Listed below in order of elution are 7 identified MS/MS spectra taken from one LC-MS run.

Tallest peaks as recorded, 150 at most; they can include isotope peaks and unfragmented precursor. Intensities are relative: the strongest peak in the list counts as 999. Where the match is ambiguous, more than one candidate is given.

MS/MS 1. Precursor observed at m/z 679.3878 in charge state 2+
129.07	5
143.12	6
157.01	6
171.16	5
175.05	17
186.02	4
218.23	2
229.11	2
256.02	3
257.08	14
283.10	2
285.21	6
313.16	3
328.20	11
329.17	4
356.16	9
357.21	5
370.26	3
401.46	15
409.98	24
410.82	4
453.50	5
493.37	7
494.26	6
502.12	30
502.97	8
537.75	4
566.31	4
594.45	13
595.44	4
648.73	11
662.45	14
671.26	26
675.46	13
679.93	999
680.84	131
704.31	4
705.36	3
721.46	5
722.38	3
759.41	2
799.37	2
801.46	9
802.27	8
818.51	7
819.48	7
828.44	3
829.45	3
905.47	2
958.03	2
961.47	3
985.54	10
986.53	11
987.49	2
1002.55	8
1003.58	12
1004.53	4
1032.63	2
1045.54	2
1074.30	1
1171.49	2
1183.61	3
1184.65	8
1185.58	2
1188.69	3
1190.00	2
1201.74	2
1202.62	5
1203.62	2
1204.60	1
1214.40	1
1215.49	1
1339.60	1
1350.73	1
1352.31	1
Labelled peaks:
mz,ion
175.05,y1 +R
721.46,y6
818.51,y7 +P
409.98,y7++
905.47,y8 +S
1002.55,y9 +P
502.12,y9++
594.45,y12++ +GGA
171.16,b2 +AV
285.21,b4 +GG
356.16,b5 +A
1183.61,b13
157.01,y1-H2O
313.16,y2-H2O
704.31,y6-NH3
801.46,y7-NH3
143.12,a2
257.08,a4
328.20,a5
671.26,prec-NH3++
722.38,y6 iso1
Peptide: AVGGAPSPPPPVRR [99%]

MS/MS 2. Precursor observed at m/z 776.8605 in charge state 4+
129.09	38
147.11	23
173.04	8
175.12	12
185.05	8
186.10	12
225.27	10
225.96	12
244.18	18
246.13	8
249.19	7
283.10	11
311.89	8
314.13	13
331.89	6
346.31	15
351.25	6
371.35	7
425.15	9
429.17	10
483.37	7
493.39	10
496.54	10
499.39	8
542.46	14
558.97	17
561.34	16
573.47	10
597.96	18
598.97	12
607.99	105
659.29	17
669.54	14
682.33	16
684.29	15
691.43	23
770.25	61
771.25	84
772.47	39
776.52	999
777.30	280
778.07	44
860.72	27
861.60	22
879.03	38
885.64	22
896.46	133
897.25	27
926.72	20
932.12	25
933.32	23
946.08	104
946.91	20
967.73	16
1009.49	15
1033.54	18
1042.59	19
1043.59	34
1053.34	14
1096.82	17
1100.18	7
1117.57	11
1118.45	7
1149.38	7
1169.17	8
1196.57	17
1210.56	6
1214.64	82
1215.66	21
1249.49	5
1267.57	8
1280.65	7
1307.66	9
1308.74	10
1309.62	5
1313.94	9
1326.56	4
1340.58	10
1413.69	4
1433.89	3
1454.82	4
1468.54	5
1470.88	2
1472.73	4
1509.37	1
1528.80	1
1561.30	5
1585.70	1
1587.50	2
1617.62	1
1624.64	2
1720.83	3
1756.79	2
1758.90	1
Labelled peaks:
mz,ion
147.11,y1 +K
346.31,y3 +QA
561.34,y5 +SK
1117.57,y10
1214.64,y11 +P
607.99,y11++
1313.94,y12 +V
175.12,b2 +SS
1720.83,b17
860.72,b17++
896.46,b18++ +A
597.96,b18+++
946.08,b19++ +V
682.33,b21+++ +PG
129.09,y1-H2O
1042.59,y9-H2O
1043.59,y9-NH3
1196.57,y11-H2O
879.03,y17-H2O++
1118.45,y10 iso1
1215.66,y11 iso1
Peptide: SSDDSWGRGSHGTSSSEAVPGQEELSKQAK [90%]

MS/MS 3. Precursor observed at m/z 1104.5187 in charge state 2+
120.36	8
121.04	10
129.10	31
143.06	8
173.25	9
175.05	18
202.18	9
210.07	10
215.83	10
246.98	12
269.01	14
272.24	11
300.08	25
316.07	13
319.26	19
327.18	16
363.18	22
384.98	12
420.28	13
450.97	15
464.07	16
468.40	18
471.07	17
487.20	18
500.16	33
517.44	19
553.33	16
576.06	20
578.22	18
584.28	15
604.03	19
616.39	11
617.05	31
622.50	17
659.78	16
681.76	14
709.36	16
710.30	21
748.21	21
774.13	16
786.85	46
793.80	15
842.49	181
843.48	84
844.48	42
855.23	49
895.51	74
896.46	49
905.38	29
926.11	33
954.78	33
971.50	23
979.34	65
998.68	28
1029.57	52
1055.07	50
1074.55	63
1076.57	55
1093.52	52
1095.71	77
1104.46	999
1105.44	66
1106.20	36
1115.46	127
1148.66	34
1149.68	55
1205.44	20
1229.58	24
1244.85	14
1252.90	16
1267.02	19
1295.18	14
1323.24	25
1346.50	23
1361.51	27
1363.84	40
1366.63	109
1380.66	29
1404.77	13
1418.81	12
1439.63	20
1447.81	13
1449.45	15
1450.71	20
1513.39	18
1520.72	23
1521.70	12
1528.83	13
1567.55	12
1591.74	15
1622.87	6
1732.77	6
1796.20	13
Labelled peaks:
mz,ion
175.05,y1 +R
576.06,y5
905.38,y9
1115.46,y11 +PL
1229.58,y12 +N
1366.63,y13 +H
855.23,y17++
300.08,b3 +SPD
500.16,b5 +LS
842.49,b9
979.34,b10 +H
1093.52,b11 +N
1447.81,b15
272.24,a3
384.98,a4
1732.77,a18
1095.71,prec-H2O++
843.48,b9 iso1
Peptide: SPDLSSSPAHNPLSGNAQGSER [90%]

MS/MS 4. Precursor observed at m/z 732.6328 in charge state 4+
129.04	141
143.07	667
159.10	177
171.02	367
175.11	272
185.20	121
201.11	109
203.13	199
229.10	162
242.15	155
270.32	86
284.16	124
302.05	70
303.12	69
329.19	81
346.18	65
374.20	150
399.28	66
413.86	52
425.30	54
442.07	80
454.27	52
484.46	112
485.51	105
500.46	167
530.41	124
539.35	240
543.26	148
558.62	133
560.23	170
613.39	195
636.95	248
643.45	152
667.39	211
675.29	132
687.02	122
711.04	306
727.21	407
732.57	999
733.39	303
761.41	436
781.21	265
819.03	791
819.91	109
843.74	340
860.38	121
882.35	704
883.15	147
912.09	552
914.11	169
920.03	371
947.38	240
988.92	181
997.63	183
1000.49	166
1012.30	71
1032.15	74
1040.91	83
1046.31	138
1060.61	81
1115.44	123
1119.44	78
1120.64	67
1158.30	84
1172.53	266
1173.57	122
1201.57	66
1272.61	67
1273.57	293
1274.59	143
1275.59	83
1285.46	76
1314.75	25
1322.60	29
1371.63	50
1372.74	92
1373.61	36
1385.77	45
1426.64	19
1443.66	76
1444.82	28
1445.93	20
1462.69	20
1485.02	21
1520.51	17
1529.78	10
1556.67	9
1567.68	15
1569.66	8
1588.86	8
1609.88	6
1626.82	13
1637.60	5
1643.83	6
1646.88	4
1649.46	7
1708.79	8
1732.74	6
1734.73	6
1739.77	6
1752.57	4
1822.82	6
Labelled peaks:
mz,ion
613.39,y6
1000.49,y10
1115.44,y11 +D
1172.53,y12 +G
1273.57,y13 +T
1372.74,y14 +V
687.02,y14++
1443.66,y15 +A
781.21,y23+++
843.74,y25+++ +ST
1322.60,y26++ +D
882.35,y26+++
920.03,y27+++ +I
171.02,b2 +GI
284.16,b3 +I
399.28,b4 +D
1385.77,b13
1485.02,b14 +V
129.04,y1-H2O
539.35,y5-NH3
819.03,b16-H2O++
143.07,a2
1158.30,b23++ or b11
1173.57,y12 iso1
1274.59,y13 iso1
1373.61,y14 iso1
1444.82,y15 iso1
Peptide: GIIDSTTGEQRQVVAVTGDGTNDGPALKK [98%]

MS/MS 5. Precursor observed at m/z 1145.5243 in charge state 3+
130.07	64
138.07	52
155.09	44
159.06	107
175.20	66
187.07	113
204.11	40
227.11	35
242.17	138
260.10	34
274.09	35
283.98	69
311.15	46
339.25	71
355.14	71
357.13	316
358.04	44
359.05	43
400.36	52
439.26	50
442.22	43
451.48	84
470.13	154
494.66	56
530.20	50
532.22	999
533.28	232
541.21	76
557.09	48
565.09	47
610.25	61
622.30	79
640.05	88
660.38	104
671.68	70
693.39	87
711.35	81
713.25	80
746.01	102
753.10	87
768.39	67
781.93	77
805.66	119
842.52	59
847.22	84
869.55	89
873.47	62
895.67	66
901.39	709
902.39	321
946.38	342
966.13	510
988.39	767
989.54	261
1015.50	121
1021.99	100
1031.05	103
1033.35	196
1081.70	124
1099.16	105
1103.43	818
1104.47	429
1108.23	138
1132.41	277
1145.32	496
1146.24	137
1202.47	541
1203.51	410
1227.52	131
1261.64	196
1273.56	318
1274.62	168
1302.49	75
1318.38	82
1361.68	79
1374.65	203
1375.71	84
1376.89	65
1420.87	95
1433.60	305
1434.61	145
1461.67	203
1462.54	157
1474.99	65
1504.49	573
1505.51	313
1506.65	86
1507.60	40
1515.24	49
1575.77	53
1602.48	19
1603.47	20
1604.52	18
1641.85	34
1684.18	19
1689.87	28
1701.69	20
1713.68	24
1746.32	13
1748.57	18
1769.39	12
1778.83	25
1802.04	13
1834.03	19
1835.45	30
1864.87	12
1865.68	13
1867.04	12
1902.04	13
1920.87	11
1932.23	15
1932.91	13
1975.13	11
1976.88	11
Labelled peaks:
mz,ion
175.20,y1 +R
532.22,y4 +PPY
660.38,y5 +Q
901.39,y8 +PGS
451.48,y8++
988.39,y9 +S
494.66,y9++
1103.43,y10 +D
1202.47,y11 +V
1273.56,y12 +A
1374.65,y13 +T
1461.67,y14 +S
1689.87,y16 +DL
966.13,y19++ +PGS
260.10,b3 +SDG
847.22,b8
946.38,b9 +V
1033.35,b10 +S
1132.41,b11 +V
1261.64,b12 +E
1318.38,b13 +G
1433.60,b14 +D
1504.49,b15 +A
753.10,b15++
873.47,b18++ +PGS
1031.05,b21++ +DLS
1081.70,b22++ +T
1021.99,b21-H2O++
1108.23,b23-H2O++ or b23-NH3++
533.28,y4 iso1
902.39,y8 iso1
989.54,y9 iso1
1104.47,y10 iso1
1203.51,y11 iso1
1274.62,y12 iso1
1375.71,y13 iso1
1434.61,b14 iso1
1462.54,y14 iso1
1505.51,b15 iso1
Peptide: SDGENSRTVSVEGDAPGSDLSTAVDSPGSQPPYR [99%]

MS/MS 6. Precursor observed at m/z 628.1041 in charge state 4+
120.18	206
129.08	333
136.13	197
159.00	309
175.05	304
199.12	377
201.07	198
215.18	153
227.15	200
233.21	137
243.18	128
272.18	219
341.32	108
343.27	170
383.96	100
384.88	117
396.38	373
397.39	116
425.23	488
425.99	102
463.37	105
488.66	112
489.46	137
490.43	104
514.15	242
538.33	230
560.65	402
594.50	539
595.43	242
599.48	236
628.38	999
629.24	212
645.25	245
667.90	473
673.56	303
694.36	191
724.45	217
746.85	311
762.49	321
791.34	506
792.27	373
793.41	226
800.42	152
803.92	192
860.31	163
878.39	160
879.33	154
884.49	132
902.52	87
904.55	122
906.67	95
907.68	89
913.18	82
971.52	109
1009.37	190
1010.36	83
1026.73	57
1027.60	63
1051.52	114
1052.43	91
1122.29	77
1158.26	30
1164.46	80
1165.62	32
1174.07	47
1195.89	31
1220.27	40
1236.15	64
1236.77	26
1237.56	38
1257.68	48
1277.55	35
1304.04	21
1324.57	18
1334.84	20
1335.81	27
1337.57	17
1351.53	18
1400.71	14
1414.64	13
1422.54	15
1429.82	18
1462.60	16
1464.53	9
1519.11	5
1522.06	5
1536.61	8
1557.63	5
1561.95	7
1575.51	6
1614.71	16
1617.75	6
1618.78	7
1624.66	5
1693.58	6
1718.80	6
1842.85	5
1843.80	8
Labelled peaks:
mz,ion
175.05,y1 +R
694.36,y5
791.34,y6 +P
396.38,y6++
904.55,y7 +L
1051.52,y8 +F
1164.46,y9 +L
1614.71,y13
746.85,y19+++
159.00,b2 +SA
272.18,b3 +L
383.96,b8++
673.56,b13++
803.92,b15++ +LF
1718.80,b16 +L
860.31,b16++
1026.73,y17-H2O++
878.39,b9-NH3
1257.68,b12-NH3
120.18,F immonium
136.13,Y immonium
1052.43,y8 iso1
1165.62,y9 iso1
Peptide: SALPALGREHLEALFLPYDLKR [98%]

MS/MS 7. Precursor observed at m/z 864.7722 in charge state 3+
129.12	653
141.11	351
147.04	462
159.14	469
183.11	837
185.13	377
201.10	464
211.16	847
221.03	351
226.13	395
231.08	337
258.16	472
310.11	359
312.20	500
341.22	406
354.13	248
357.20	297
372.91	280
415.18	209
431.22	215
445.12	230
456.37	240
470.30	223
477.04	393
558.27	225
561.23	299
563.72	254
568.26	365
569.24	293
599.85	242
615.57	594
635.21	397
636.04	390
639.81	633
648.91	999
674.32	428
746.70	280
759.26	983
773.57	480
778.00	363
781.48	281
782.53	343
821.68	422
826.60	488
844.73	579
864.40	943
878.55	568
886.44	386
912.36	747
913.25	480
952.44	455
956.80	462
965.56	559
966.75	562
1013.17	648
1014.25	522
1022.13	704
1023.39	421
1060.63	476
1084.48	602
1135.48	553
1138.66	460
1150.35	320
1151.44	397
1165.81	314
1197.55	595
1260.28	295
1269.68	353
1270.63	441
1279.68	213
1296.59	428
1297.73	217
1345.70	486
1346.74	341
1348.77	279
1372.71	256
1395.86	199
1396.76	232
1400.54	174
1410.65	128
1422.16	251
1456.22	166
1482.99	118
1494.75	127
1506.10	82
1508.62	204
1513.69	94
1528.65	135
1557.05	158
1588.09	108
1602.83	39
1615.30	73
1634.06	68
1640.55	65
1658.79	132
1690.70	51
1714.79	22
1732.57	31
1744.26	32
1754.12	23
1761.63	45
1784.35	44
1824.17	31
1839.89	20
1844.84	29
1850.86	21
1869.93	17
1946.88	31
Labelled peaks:
mz,ion
147.04,y1 +K
558.27,y4 +TYF
912.36,y7 +PQE
1084.48,y9 +AT
1197.55,y10 +L
1640.55,y15
1754.12,y16 +I
952.44,b8
1023.39,b9 +A
1395.86,b13
1508.62,b14 +L
1150.35,b21++
129.12,y1-H2O
1850.86,y17-H2O
781.48,b15-H2O++
648.91,y11++ or b12++
1279.68,y11-NH3 or b12-NH3
1296.59,y11 or b12
913.25,y7 iso1
Peptide: QTLMHLDIASADVLATPQETYFK [99%]

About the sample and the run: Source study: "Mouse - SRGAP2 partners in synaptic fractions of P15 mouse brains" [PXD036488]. Sampled organism(s): Mus musculus. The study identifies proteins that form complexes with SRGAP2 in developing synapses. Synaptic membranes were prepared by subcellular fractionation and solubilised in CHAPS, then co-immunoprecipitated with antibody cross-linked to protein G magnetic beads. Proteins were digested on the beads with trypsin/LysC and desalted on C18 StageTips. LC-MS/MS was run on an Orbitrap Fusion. Sample conditions: strain: Swiss; material: brain synaptic membrane fraction; time: postnatal day 15; extract: co-immunoprecipitation, on-bead tryptic digest. enzyme=trypsin. Fragment spectra were generated by HCD and measured on Orbitrap Fusion. MS2 resolution: low (0.5 m/z tolerance).